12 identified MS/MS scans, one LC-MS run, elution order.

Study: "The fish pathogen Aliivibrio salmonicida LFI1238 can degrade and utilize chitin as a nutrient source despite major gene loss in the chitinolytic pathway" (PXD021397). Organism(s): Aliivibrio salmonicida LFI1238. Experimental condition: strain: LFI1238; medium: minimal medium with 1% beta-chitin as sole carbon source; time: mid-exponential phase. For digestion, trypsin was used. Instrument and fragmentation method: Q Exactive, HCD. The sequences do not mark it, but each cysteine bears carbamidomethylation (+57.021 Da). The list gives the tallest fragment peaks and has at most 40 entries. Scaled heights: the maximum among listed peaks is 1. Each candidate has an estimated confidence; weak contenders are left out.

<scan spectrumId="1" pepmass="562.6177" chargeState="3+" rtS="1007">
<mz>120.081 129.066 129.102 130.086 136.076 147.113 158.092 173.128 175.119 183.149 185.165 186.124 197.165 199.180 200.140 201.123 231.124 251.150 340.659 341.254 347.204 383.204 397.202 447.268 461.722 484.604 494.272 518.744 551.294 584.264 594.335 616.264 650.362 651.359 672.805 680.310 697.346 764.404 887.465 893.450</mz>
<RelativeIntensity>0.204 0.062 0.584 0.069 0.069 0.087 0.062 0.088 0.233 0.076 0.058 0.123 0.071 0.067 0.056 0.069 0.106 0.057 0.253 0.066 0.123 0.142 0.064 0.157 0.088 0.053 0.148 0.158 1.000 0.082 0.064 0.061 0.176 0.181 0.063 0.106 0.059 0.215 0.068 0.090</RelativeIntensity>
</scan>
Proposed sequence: AGGKHNDLENVGFTAR
Confidence: 0.99
Mass error: +1.9 ppm | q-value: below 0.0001 | Organism: Aliivibrio salmonicida | Residues the ladder does not order: A1-G2, G3-D7, T14-A15
Fragment ions:
  120.081 immonium F
  129.066 b2
  158.092 a3
  175.119 y1
  186.124 internal GK
  340.659 b7²⁺
  347.204 y3
  397.202 b8²⁺
  461.722 b9²⁺
  494.272 y4
  518.744 b10²⁺
  551.294 y5
  650.362 y6
  680.310 b7
  764.404 y7
  893.450 y8

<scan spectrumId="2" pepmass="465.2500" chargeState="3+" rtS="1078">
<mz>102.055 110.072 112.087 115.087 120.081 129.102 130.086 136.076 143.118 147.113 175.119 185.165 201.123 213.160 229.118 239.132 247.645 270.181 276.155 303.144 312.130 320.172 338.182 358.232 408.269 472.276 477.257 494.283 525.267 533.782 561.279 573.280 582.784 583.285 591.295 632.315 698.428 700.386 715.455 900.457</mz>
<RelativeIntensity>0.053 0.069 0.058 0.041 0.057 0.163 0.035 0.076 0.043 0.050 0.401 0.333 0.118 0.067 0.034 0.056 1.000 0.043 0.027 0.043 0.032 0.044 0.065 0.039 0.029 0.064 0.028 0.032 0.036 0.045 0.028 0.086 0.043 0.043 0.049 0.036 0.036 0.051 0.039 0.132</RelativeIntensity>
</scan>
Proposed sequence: LVDGRFPDYRR
Confidence: 0.90
Mass error: +1.4 ppm | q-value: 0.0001 | Organism: Aliivibrio salmonicida | Residues the ladder does not order: L1-V2, G4-D8, Y9-R10
Fragment ions:
  112.087 immonium R-NH3
  120.081 immonium F
  136.076 immonium Y
  175.119 y1
  185.165 a2
  213.160 b2
  239.132 y3-NH3²⁺
  247.645 y3²⁺
  320.172 internal YR
  477.257 y3-NH3
  494.283 y3
  525.267 y8-NH3²⁺
  533.782 y8²⁺
  582.784 y9-NH3²⁺
  583.285 y9-NH3²⁺ 13C
  591.295 y9²⁺
  632.315 y10-NH3²⁺
  900.457 b8

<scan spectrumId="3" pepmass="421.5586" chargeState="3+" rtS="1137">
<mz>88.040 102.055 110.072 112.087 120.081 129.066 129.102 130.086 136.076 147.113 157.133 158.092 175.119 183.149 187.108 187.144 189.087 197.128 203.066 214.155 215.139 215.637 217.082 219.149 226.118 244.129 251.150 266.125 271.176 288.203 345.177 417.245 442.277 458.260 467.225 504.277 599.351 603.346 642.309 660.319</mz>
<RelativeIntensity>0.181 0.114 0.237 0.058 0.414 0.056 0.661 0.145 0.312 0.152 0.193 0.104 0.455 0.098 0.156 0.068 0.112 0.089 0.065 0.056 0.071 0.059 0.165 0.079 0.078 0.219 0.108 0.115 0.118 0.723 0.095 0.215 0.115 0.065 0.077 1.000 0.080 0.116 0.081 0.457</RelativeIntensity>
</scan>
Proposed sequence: KDTLSDVSEIR
Confidence: 0.99
Mass error: +2.0 ppm | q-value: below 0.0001 | Organism: Aliivibrio salmonicida | Residues the ladder does not order: K1-D2, S5-D6
Fragment ions:
  88.040 immonium D
  102.055 immonium E
  112.087 immonium R-NH3
  158.092 y1-NH3
  175.119 y1
  187.108 internal VS
  187.144 internal TL-CO
  189.087 internal DT-CO
  197.128 internal TL-H2O
  203.066 internal SD
  215.139 internal TL
  217.082 internal DT
  226.118 b2-H2O
  244.129 b2
  271.176 y2-NH3
  288.203 y2
  345.177 b3
  417.245 y3
  458.260 b4
  504.277 y4
  603.346 y5
  642.309 b6-H2O
  660.319 b6

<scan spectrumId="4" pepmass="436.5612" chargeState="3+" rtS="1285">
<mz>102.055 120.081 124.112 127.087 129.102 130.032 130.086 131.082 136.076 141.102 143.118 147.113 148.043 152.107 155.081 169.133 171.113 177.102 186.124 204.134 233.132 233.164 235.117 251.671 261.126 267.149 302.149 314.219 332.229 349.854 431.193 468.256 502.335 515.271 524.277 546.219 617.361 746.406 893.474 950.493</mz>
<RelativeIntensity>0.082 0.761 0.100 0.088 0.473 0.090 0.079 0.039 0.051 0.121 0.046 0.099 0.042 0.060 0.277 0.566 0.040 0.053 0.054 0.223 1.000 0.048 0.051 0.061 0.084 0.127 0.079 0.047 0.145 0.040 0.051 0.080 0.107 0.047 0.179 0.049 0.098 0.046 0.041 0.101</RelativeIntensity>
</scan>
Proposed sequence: M(ox)IPGFEDGIKGK
Confidence: 0.99
Mass error: +2.0 ppm | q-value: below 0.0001 | Organism: Aliivibrio salmonicida | Residues the ladder does not order: M1-I2, G8-I9
Fragment ions:
  102.055 immonium E
  120.081 immonium F
  127.087 internal PG-CO
  129.102 y1-H2O
  130.086 y1-NH3
  143.118 internal GI-CO
  147.113 y1
  155.081 internal PG
  171.113 internal GI
  186.124 y2-H2O
  204.134 y2
  233.132 a2
  251.671 y5²⁺
  261.126 b2
  302.149 internal PGF
  314.219 y3-H2O
  332.229 y3
  349.854 y10³⁺
  431.193 internal PGFE
  502.335 y5
  515.271 y10-H2O²⁺
  524.277 y10²⁺
  546.219 internal PGFED
  617.361 y6
  746.406 y7
  893.474 y8
  950.493 y9

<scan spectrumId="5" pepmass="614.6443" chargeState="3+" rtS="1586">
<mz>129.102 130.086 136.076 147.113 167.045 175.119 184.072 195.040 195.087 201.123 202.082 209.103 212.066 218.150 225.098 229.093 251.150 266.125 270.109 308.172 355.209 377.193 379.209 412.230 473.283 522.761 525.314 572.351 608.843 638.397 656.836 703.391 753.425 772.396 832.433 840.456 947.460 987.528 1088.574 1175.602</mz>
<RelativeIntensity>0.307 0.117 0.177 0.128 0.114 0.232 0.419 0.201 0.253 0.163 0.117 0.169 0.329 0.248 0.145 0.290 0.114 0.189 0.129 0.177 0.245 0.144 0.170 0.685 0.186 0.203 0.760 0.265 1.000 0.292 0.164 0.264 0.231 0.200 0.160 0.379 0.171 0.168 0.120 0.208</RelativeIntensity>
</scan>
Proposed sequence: NNTSLHSTFSDILGHAK
Confidence: 0.99
Mass error: +2.3 ppm | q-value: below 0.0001 | Organism: Aliivibrio salmonicida | Residues the ladder does not order: T3-L5
Fragment ions:
  129.102 y1-H2O
  130.086 y1-NH3
  147.113 y1
  195.087 internal GH
  201.123 y2-NH3
  209.103 internal HA
  212.066 b2-NH3
  218.150 y2
  225.098 internal HS
  229.093 b2
  251.150 internal LH
  266.125 internal GHA
  308.172 internal LGH
  355.209 y3
  379.209 internal LGHA
  412.230 y4
  525.314 y5
  638.397 y6
  656.836 y12²⁺
  753.425 y7
  840.456 y8
  987.528 y9
  1088.574 y10
  1175.602 y11

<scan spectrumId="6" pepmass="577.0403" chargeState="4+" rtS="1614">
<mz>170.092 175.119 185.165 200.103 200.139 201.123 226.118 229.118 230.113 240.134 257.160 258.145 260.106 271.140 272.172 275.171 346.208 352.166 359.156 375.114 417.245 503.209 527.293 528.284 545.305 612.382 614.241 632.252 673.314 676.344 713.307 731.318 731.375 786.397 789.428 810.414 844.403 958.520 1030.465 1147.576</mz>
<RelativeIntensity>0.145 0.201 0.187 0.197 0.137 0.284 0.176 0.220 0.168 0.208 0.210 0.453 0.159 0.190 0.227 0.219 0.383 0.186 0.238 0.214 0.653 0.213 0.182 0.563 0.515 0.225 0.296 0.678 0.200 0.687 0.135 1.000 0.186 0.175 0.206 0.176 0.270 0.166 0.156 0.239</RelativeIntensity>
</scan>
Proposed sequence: SGDDKEVIDAKTQELMQAAQK
Confidence: 0.99
Mass error: +2.3 ppm | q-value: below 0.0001 | Organism: Aliivibrio salmonicida | Residues the ladder does not order: S1-D4, D9-A10, T12-E14, Q20-K21
Fragment ions:
  200.103 internal QA
  200.139 internal AK
  201.123 internal EV-CO
  229.118 internal EV
  230.113 internal TQ
  257.160 y2-H2O
  258.145 y2-NH3
  260.106 internal MQ
  271.140 internal QAA
  275.171 y2
  346.208 y3
  359.156 internal DDK
  375.114 b4
  417.245 y4
  503.209 b5
  545.305 y5
  614.241 b6-H2O
  632.252 b6
  676.344 y6
  713.307 b7-H2O
  731.318 b7
  731.375 y13²⁺
  789.428 y7
  844.403 b8
  1030.465 b10
  1147.576 y10

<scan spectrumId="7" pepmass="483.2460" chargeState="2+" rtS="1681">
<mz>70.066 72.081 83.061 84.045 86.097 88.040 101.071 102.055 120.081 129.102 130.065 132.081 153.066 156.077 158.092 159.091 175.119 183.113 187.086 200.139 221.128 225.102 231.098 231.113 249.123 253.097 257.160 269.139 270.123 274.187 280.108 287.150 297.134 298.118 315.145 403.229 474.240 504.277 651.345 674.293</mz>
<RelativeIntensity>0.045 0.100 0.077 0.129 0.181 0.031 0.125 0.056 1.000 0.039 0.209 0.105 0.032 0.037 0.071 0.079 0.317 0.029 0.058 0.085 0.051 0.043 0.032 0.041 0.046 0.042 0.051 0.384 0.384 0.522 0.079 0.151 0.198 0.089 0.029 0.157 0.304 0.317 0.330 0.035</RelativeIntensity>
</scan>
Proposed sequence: QWFTEVR
Confidence: 0.99
Mass error: +0.8 ppm | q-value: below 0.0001 | Organism: Aliivibrio salmonicida | Residues the ladder does not order: Q1-W2
Fragment ions:
  72.081 immonium V
  84.045 immonium E-H2O
  101.071 a1
  102.055 immonium E
  120.081 immonium F
  158.092 y1-NH3
  159.091 immonium W
  175.119 y1
  221.128 internal FT-CO
  231.098 internal TE
  231.113 internal FT-H2O
  249.123 internal FT
  257.160 y2-NH3
  274.187 y2
  287.150 a2
  297.134 b2-H2O
  298.118 b2-NH3
  315.145 b2
  403.229 y3
  474.240 prec-H2O²⁺
  504.277 y4
  651.345 y5
  674.293 b5-H2O

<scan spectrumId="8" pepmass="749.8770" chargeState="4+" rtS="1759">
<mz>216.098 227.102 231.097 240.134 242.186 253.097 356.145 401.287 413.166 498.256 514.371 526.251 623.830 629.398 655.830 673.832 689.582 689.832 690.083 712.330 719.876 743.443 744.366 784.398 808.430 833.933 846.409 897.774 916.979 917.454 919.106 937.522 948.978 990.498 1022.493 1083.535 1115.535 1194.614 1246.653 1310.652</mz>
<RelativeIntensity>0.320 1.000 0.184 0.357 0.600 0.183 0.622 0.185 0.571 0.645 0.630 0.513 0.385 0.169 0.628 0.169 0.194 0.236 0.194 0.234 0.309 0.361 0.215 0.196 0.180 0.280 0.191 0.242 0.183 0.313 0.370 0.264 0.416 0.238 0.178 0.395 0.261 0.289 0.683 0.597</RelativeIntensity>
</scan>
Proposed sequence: LKPEEGIWM(ox)TEVEKPEM(ox)GHNDILIR
Confidence: 0.99
Mass error: +0.2 ppm | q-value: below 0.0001 | Organism: Aliivibrio salmonicida | Residues the ladder does not order: L1-K2, P3-I7, T10-E11, P15-M17, G18-H19, L23-R25
Fragment ions:
  227.102 internal PE
  231.097 internal TE
  242.186 b2
  356.145 internal PEE
  401.287 y3
  413.166 internal PEEG
  514.371 y4
  526.251 internal PEEGI
  623.830 y11-CH4SO²⁺
  629.398 y5
  655.830 y11²⁺
  689.582 y23⁴⁺
  689.832 y23⁴⁺ 13C
  690.083 y23⁴⁺ 13C2
  712.330 internal PEEGIW
  719.876 y12²⁺
  743.443 y6
  784.398 y13²⁺
  833.933 y14²⁺
  916.979 y16-CH4SO²⁺
  919.106 y23³⁺
  937.522 y8
  948.978 y16²⁺
  990.498 y17-CH4SO²⁺
  1022.493 y17²⁺
  1083.535 y18-CH4SO²⁺
  1115.535 y18²⁺
  1246.653 y11-CH4SO
  1310.652 y11

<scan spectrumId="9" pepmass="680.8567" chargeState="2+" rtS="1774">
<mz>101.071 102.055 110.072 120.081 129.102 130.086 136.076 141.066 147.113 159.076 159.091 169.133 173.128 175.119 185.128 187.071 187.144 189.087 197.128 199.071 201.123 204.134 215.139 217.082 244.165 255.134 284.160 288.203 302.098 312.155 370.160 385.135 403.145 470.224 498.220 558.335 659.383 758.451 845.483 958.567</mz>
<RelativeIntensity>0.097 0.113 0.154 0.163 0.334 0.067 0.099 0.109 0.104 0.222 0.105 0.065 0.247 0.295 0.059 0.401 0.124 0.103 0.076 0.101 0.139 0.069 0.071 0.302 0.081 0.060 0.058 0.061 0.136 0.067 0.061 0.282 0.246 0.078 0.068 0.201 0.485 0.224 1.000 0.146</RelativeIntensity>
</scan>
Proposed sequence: GEDTISVTGNVLR
Confidence: 0.99
Mass error: -0.4 ppm | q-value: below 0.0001 | Organism: Aliivibrio salmonicida | Residues the ladder does not order: G1-E2, G9-V11
Fragment ions:
  102.055 immonium E
  159.076 a2
  173.128 internal IS-CO
  175.119 y1
  187.071 b2
  187.144 internal TI-CO
  189.087 internal DT-CO
  197.128 internal TI-H2O
  199.071 internal DT-H2O
  201.123 internal IS
  215.139 internal TI
  217.082 internal DT
  288.203 y2
  302.098 b3
  385.135 b4-H2O
  403.145 b4
  498.220 b5-H2O
  558.335 y5
  659.383 y6
  758.451 y7
  845.483 y8
  958.567 y9

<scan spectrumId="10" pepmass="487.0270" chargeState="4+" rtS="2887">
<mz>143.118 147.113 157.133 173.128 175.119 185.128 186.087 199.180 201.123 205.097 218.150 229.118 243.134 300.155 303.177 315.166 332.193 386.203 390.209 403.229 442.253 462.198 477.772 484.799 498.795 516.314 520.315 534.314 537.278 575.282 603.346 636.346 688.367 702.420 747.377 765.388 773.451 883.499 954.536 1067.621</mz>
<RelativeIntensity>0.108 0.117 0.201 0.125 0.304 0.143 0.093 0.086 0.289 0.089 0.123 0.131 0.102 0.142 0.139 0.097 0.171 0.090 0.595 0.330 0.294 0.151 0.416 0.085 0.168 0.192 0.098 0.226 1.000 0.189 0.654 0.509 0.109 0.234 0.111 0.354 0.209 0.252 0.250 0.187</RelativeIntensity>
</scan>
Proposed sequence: RKEQLLDIAIEVFSQR
Confidence: 0.99
Mass error: -0.2 ppm | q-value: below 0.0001 | Organism: Aliivibrio salmonicida | Residues the ladder does not order: R1-D7
Fragment ions:
  157.133 internal IA-CO
  175.119 y1
  185.128 internal IA
  201.123 internal LD-CO
  229.118 internal LD
  243.134 internal IE
  300.155 internal DIA
  303.177 y2
  386.203 internal KEQ
  390.209 y3
  442.253 b7²⁺
  498.795 b8²⁺
  534.314 b9²⁺
  537.278 y4
  636.346 y5
  747.377 y6-H2O
  765.388 y6
  883.499 b7
  1067.621 b9

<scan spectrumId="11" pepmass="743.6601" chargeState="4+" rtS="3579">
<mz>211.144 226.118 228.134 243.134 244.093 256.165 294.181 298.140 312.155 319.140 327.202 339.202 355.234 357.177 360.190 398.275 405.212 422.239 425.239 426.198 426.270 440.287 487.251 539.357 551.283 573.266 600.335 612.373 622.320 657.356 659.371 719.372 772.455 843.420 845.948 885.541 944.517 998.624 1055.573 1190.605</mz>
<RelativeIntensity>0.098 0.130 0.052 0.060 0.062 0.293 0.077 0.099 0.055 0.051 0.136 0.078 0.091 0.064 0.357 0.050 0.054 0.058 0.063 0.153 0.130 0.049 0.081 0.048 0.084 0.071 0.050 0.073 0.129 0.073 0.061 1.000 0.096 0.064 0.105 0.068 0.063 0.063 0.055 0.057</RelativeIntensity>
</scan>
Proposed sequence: GVVVAIENGFVLVDAGLKSEAAIPAEQFK
Confidence: 0.90
Mass error: +1.6 ppm | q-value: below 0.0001 | Organism: Aliivibrio salmonicida | Residues the ladder does not order: G1-V3, E7-K18, S19-I23, F28-K29
Fragment ions:
  211.144 internal IP
  243.134 internal IE
  244.093 internal EN
  256.165 b3
  294.181 y2
  298.140 internal PAE
  319.140 internal NGF
  355.234 b4
  357.177 internal IEN
  360.190 y6²⁺
  398.275 a5
  405.212 y3-NH3
  422.239 y3
  426.198 internal PAEQ
  426.270 b5
  539.357 b6
  551.283 y4
  573.266 internal PAEQF
  622.320 y5
  719.372 y6
  1190.605 y11

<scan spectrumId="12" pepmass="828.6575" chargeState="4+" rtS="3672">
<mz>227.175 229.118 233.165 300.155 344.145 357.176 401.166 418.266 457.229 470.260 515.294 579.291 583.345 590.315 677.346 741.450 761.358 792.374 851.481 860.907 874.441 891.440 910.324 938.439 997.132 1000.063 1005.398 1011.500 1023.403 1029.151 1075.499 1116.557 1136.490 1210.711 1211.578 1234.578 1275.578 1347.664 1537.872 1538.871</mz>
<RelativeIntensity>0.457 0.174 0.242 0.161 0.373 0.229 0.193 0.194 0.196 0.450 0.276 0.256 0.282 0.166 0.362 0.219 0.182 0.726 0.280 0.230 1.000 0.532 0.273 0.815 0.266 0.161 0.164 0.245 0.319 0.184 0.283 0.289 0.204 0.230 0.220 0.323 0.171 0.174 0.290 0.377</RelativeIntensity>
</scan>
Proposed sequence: LLPSSEFNEAKDFIAQFVAEHPFDSVAM(ox)R
Confidence: 0.90
Mass error: +1.2 ppm | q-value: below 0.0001 | Organism: Aliivibrio salmonicida | Residues the ladder does not order: P3-I14, A15-Q16, F17-V18, A19-E20, P22-D24, S25-R29
Fragment ions:
  227.175 b2
  300.155 internal VAE
  401.166 internal PSSE
  515.294 y5-CH4SO
  579.291 y5
  761.358 y13²⁺
  860.907 y15²⁺
  874.441 y8-CH4SO
  938.439 y8
  1011.500 y9-CH4SO
  1029.151 y27³⁺
  1075.499 y9
  1211.578 y11-CH4SO
  1275.578 y11
Probably mixed in: AM(ox)EGDGEGFIIIDDLVDSGDTAVK (3+, m/z 828.39): y4 418.266, y6 590.315, y7 677.346, y8 792.374, y9 891.440, b9 910.324, b10 1023.403, b11 1136.490, y12 1234.578, y13 1347.664